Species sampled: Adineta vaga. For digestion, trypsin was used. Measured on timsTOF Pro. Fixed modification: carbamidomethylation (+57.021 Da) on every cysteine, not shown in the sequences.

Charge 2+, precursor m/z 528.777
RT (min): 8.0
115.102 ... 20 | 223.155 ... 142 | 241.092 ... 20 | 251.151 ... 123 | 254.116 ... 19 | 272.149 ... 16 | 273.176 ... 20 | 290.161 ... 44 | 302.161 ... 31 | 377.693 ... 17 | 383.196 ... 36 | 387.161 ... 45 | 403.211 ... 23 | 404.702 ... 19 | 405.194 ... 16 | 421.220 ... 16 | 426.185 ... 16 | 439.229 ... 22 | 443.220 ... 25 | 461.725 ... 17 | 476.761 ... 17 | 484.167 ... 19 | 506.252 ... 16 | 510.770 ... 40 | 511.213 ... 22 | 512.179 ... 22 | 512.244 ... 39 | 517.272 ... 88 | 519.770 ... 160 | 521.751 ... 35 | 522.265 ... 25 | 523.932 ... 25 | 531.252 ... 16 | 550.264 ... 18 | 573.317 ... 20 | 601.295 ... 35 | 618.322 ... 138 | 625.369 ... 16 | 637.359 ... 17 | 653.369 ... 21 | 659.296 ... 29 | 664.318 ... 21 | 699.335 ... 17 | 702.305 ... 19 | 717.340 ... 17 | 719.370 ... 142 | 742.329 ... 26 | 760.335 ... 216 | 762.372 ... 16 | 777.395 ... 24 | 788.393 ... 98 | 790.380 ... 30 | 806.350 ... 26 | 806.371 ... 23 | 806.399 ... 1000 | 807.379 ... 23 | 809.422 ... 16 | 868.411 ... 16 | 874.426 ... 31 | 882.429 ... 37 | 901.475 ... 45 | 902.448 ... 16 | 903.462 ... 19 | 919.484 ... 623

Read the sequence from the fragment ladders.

For precursor m/z 528.777 and charge 2+: neutral mass 1055.539 Da.

y-ion ladder, read starting at the C-terminus, from H2O plus a proton (19.018):
y(n) 517.272: +498.254 = a gap of unknown composition
y(n) 618.322: +101.050 = T
y(n) 719.370: +101.048 = T
y(n) 806.399: +87.029 = S
y(n) 919.484: +113.085 = L/I
Last y ion to MH+: 137.06 = H

Take a proton (1.007) as the start and read the b series from the N-terminus:
b2 251.151: +250.144 = a gap consistent with H + L/I
b4 439.229: +188.078 = a gap consistent with G + M, or S + T
b6 653.369: +214.140 = a gap consistent with L/I + T
b8 882.429: +229.060 = a gap consistent with D + N
Mass difference, last b ion to MH+ minus H2O: 156.11 = R

Across the two ladders, b 653.369 to the complement of y 517.272: 113.09 = L/I

Putting the steps together: HLSTTL[229.060]R. This is not a full sequence. Leu and Ile weigh the same, so both are written L.

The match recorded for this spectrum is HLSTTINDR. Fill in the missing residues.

Gap 229.060 -> ND (229.070)
Whole peptide: calculated 1055.536 Da, measured 1055.539.

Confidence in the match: high
Interpreted peaks: y4 = 517.272 | y5 = 618.322 | y6 = 719.370 | y7 = 806.399 | y8 = 919.484 | b2 = 251.151 | b4 = 439.229 | b6 = 653.369 | b8 = 882.429 | y3-17 = 387.161 | y5-17 = 601.295 | y7-18 = 788.393 | y8-18 = 901.475 | y8-17 = 902.448 | b4-18 = 421.220 | b5-18 = 522.265 | a2 = 223.155 | a6 = 625.369 | prec-18^2 = 519.770